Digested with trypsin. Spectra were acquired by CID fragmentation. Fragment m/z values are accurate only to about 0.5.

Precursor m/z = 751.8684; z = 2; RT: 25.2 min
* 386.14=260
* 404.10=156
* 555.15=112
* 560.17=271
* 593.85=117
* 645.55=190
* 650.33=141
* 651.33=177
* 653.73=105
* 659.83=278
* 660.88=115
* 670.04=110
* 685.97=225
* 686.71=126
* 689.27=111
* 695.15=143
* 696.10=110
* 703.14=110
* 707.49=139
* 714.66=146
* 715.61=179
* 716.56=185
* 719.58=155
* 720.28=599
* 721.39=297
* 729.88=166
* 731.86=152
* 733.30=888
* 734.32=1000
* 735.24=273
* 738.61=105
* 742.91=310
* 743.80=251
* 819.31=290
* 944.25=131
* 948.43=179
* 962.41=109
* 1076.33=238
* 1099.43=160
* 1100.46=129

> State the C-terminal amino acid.
K, that is, lysine.

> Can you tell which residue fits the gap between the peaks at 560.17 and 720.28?
Difference 160.11, in line with cysteine (C) with carbamidomethylation (residue mass 160.03).

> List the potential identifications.
* IAGGQQEVC[Carbamidomethyl]GVEQK 0.99

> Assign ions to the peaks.
386.14 is y3-H2O, 404.10 is y3, 555.15 is b6, 560.17 is y5, 659.83 is y12(2+), 720.28 is y6, 721.39 is y6 M+1, 742.91 is precursor-H2O(2+), 819.31 is y7, 948.43 is y8, 1076.33 is y9, 1099.43 is b11, 1100.46 is b11 M+1

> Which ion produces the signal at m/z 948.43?
The signal at m/z 948.43 corresponds to y8, namely the last 8 residues (EVCGVEQK), charge 1+.

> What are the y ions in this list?
y3, y5, y6, y7, y8, y9 and y12.